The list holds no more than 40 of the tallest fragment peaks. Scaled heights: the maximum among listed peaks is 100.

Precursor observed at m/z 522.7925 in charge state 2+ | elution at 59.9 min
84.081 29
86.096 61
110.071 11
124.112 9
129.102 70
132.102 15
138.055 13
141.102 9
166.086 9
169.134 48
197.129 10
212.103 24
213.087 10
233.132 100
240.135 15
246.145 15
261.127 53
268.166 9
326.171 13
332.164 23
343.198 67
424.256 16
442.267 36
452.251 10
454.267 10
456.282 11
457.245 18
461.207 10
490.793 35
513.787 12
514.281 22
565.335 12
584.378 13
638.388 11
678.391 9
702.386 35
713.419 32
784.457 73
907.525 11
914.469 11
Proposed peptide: M[+15.9949]LAEKLPNL 0.99
Modified residues: oxidation on M1; Chemical formula: C46H81N11O14S; Intensity explained: 73%; Bond coverage: 7 of 8; Taxon: Homo sapiens; Stretches of unproven order: M1-L2
Assigned peaks: 84.081 (imm K-17), 86.096 (imm L/I), 132.102 (y1), 197.129 (b2-64), 212.103 (internal PN), 233.132 (a2), 246.145 (y2), 261.127 (b2), 268.166 (b3-64), 326.171 (y3-17), 332.164 (b3), 343.198 (y3), 442.267 (internal LAEK), 456.282 (y4), 457.245 (b8^2), 461.207 (b4), 490.793 (parent-64^2), 513.787 (parent-18^2), 514.281 (parent-17^2), 584.378 (y5), 638.388 (b6-64), 702.386 (b6), 713.419 (y6), 784.457 (y7)

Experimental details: Material from Homo sapiens was analysed. Sample details: run type: fraction series; strain: SK-N-MC expressing HLA-A*02:01; material: cells; health: Ewing sarcoma; treatment: interferon gamma; dose: 100 IU/mL; time: 24 h; extract: HLA class I peptides (bb7.2 immunoprecipitation); fraction: 2. No protease was added before measurement. How were the spectra acquired? On Orbitrap Fusion, using HCD.